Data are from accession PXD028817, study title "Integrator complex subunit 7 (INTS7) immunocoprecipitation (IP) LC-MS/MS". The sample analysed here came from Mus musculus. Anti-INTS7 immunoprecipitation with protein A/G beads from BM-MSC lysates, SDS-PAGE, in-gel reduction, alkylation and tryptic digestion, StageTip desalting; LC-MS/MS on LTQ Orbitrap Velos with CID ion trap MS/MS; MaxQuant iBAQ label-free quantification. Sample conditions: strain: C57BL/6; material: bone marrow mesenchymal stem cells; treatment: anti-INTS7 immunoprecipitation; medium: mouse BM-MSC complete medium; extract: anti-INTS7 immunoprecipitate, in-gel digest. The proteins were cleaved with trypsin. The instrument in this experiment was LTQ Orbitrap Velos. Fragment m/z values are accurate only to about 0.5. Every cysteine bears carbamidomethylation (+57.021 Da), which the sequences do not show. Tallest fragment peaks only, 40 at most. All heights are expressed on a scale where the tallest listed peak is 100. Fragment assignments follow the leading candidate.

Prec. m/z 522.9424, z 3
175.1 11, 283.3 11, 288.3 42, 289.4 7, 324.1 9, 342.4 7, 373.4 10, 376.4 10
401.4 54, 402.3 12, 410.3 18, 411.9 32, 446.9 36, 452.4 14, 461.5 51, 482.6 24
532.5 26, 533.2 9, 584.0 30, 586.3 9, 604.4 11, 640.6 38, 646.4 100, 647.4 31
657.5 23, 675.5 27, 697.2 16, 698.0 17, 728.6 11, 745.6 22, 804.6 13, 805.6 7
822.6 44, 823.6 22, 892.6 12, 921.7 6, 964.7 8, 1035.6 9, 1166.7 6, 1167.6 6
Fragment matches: [(646.4, "y5"), (401.4, "y3"), (461.5, "b9++"), (822.6, "b8"), (288.3, "y2"), (640.6, "b12++"), (446.9, "y7++"), (411.9, "b8++"), (647.4, "y5 isotope"), (584.0, "b11++"), (675.5, "b7"), (532.5, "y4"), (482.6, "y8++"), (657.5, "b7-H2O"), (745.6, "y6"), (823.6, "b8 isotope"), (698.0, "y12++"), (697.2, "b13++"), (452.4, "b9-H2O++"), (402.3, "y3 isotope"), (892.6, "y7"), (728.6, "y6-NH3"), (175.1, "y1"), (604.4, "b6"), (373.4, "y6++"), (586.3, "b6-H2O"), (324.1, "y5++"), (1035.6, "b10"), (921.7, "b9"), (1166.7, "b11")]
Match: TASCALAFVNMLLR
Match confidence: almost certain
Mods: only the fixed ones
Chemical formula: C68H115N19O19S2
Theoretical neutral mass: 1565.8058 Da
Mass error: -0.3 ppm
Bonds covered: 9 of 13
Protein's organism: Mus musculus
Neutral mass: 1565.805 Da
Order taken from the database: T1-A2, S3-L6